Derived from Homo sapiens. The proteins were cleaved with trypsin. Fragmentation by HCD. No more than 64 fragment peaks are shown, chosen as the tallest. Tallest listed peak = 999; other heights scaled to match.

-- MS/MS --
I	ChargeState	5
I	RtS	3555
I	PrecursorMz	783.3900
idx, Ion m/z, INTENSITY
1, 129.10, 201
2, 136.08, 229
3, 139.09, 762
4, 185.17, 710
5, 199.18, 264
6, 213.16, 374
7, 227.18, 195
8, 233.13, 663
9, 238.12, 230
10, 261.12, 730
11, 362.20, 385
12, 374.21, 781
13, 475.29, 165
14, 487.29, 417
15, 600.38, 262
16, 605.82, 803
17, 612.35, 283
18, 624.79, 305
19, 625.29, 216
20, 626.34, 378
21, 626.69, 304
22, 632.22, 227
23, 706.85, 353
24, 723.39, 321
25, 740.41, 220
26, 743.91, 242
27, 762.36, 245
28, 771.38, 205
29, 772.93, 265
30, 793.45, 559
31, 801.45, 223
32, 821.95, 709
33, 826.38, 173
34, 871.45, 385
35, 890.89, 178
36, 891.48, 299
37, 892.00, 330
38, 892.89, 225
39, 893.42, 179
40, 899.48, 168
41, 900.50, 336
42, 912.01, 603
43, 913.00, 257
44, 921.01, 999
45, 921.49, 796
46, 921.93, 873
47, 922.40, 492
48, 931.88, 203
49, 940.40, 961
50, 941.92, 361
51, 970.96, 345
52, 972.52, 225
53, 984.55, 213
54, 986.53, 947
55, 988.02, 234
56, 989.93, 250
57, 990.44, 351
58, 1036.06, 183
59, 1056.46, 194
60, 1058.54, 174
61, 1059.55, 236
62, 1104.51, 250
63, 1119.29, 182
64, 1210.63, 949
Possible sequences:
1) [Acetyl]-PYLLISTQIRMEVGPTMVGDEQSDPELMQHLGASK, probability 90%
Modified residues: acetylation on the N-terminus
Formula: C169H274N44O56S3
Error: +0.7 ppm
Cleavages seen: 9 of 34
Protein match: GTP cyclohydrolase 1 feedback regulatory protein (GCHFR, P30047)
Organism: Homo sapiens
Precursor neutral mass: 3911.914 Da
Order not shown by the fragments: P1-T16, V18-Q22, S23-D24, P25-L27, G32-K35
Peak identities:
m/z 1210.63: y11
m/z 605.82: y11(2+)
m/z 921.49: b16(2+)
m/z 362.20: y4
m/z 871.45: y8
m/z 706.85: y13(2+)
m/z 970.96: y18(2+)
m/z 612.35: y6
m/z 762.36: y14-NH3(2+)
m/z 136.08: imm(Y)
m/z 740.41: y7
m/z 129.10: y1-H2O
m/z 475.29: y5